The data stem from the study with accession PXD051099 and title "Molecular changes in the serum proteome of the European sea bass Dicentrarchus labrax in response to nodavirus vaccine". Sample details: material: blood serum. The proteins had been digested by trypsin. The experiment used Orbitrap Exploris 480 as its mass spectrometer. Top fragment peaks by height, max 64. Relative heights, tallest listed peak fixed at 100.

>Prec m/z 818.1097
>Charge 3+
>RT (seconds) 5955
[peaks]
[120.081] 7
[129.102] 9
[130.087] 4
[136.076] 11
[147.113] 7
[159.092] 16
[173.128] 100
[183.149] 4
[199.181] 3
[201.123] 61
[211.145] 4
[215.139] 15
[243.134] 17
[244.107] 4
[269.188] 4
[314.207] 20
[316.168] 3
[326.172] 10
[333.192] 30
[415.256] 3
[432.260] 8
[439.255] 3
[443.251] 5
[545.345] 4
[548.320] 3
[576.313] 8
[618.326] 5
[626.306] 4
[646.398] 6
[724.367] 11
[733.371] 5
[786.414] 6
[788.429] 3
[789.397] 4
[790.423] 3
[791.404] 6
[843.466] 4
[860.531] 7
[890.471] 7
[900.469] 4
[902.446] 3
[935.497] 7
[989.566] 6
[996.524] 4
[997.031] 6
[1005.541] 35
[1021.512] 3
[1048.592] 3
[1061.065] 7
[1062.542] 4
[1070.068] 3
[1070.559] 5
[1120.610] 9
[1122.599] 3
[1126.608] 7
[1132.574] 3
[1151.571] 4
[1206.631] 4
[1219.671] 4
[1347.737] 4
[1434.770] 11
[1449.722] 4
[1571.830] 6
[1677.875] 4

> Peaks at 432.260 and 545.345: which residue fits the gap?
Spacing 113.085 -> leucine or isoleucine (L/I), residue mass 113.084.

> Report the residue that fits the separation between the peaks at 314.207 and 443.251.
That is a gap of 129.044, so it matches glutamate (E) (residue mass 129.043).

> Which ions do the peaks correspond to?
y1 147.11
y2 333.19
y3 432.26
y4 545.35
y5 646.40
y7 860.53
y8 989.57
y9 1120.61
y10 1219.67
y11 1347.74
y12 1434.77
y13 1571.83
y13++ 786.41
y15++ 900.47
y17++ 1005.54
y18++ 1070.07
y19++ 1126.61
b2 201.12
b3 314.21
b4 443.25
y1-H2O 129.10
y1-NH3 130.09
y2-NH3 316.17
y17-H2O++ 996.52
y17-NH3++ 997.03
y18-H2O++ 1061.07
a2 173.13
a4 415.26
internal PL-CO 183.15
internal PL 211.15
internal TL 215.14
internal LE 243.13
internal PLD 326.17
internal PLDL 439.26
internal PLDLH 576.31
imm W 159.09

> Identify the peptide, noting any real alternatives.
SILEPLDLHSQVMETLTLVWK
Confidence: 99%

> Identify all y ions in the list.
y1, y2, y3, y4, y5, y7, y8, y9, y10, y11, y12, y13, y15, y17, y18 and y19.